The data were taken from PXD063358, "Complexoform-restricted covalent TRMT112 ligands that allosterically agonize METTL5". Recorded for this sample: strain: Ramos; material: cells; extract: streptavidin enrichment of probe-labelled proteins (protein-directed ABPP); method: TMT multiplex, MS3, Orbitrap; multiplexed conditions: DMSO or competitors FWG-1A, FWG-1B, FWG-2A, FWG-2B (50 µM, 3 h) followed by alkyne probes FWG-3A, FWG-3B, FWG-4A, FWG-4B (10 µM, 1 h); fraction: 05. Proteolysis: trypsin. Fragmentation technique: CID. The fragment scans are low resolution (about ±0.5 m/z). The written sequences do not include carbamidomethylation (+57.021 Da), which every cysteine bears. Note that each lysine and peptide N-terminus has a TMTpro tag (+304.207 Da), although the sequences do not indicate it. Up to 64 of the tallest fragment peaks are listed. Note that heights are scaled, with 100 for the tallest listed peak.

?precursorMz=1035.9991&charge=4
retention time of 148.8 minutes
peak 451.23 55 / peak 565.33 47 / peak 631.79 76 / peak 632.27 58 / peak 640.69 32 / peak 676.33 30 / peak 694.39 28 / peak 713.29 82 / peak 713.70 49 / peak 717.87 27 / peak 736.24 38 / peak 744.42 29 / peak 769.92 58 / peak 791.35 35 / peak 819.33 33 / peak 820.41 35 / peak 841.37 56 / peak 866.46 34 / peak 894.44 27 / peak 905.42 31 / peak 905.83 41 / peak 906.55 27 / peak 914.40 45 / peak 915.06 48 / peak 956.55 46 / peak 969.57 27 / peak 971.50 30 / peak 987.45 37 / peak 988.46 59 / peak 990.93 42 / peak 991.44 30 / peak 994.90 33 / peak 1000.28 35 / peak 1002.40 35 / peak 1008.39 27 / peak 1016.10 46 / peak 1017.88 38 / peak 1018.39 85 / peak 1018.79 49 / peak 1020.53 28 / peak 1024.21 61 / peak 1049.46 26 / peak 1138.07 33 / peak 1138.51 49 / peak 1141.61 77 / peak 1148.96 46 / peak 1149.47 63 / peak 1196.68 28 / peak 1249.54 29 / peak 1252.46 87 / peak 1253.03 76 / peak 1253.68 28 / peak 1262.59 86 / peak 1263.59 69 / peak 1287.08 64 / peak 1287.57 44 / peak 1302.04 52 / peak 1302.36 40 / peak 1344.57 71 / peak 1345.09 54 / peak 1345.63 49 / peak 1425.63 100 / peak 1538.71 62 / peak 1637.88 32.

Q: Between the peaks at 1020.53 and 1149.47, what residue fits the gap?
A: The spacing comes out at 128.94. That corresponds to glutamate (E), residue mass 129.04.

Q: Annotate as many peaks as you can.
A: 451.23 y1, 565.33 y2, 694.39 y3, 841.37 y4, 956.55 y5, 1141.61 y7, 1138.51 y17++, 1252.46 y19++, 1302.04 y20++, 905.42 b6, 1020.53 b7, 1149.47 b8, 1425.63 b10, 1538.71 b11, 1637.88 b12, 990.93 b15++, 1002.40 b7-H2O, 1262.59 b9 or b20++

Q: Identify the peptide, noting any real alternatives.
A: AEIGDDDELYIVDNNGEM(+15.99)PLFDITGQDFENK - very high